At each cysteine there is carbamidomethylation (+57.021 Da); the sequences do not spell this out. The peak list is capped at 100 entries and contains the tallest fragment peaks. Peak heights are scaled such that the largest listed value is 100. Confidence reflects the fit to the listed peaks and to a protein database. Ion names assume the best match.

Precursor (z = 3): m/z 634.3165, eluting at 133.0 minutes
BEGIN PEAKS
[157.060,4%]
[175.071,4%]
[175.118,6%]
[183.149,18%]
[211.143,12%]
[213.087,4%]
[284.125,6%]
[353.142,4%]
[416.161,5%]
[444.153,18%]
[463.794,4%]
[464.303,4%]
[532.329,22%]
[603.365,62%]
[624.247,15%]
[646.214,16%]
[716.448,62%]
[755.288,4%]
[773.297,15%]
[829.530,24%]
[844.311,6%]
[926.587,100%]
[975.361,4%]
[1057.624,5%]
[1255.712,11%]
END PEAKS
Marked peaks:
175.071  a2
175.118  y1
183.149  int(PL-28)
211.143  int(PL)
213.087  int(DP)
284.125  int(PDA)
444.153  int(PDAC)
463.794  y8^2
532.329  y4
603.365  y5
646.214  b6
716.448  y6
829.530  y7
844.311  b8
926.587  y8
975.361  b9
1057.624  y9
1255.712  y11
Best match: SDPDACPTMPLLAMLLR (high)
Mods: only the fixed ones | Elemental formula: C81H137N21O25S3 | Precursor mass error: +1.1 ppm | Matched intensity: 88% | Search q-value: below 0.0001 | Measured neutral mass: 1899.928 Da | Residues the ladder does not order: S1-C6, P7-T8, M14-L16

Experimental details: The sample was prepared from Homo sapiens. Experimental condition: strain: HepG2; material: cell lysate; extract: anti-Flag pull-down; time: 24 h after adenovirus. The peptides come from proteins digested with trypsin. Run on Orbitrap Fusion, fragmented with HCD.